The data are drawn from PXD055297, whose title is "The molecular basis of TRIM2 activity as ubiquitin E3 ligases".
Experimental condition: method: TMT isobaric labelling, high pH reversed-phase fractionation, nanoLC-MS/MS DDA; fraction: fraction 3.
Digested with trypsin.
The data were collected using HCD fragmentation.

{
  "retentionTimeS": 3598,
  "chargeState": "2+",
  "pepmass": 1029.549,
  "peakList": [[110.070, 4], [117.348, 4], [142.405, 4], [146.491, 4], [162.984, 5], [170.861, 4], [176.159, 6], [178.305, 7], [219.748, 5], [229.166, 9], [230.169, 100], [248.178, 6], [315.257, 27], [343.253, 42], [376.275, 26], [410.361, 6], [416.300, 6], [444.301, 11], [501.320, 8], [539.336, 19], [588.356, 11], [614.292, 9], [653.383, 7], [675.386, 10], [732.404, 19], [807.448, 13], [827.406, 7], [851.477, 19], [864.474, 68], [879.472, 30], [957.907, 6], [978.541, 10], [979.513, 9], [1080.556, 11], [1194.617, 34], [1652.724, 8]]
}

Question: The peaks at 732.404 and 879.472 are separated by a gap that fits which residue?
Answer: The spacing comes out at 147.068. That corresponds to phenylalanine (F), residue mass 147.068.

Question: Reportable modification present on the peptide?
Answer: Yes, the peptide bears a TMT 6/10/11-plex tag on the N-terminus and a TMT 6/10/11-plex tag on K16.

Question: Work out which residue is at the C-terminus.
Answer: K = lysine.

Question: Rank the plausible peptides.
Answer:
#1 [+229.1629]-LTGSSGFVTDGPGNYK[+229.1629] (confidence 0.99)

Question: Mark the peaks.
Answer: 230.169: tag ion, 864.474: y6, 343.253: b1, 1194.617: b10, 879.472: b7, 315.257: a1, 376.275: y1, 732.404: b6, 539.336: y2, 851.477: a7, 807.448: y5, 588.356: b4, 1080.556: y8, 444.301: b2, 978.541: b8, 675.386: b5, 979.513: y7, 501.320: b3, 653.383: y3, 416.300: a2

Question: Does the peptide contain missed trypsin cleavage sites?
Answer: Zero.

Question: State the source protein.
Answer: Attractin (ATRN, O75882, Homo sapiens), residues 138 to 153; it is shared, with other genes numbering 1.

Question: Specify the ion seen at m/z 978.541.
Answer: m/z 978.541 is assigned as b8, that is, the first 8 residues (LTGSSGFV), charge 1+.

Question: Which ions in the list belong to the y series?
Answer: y1, y2, y3, y5, y6, y7 and y8.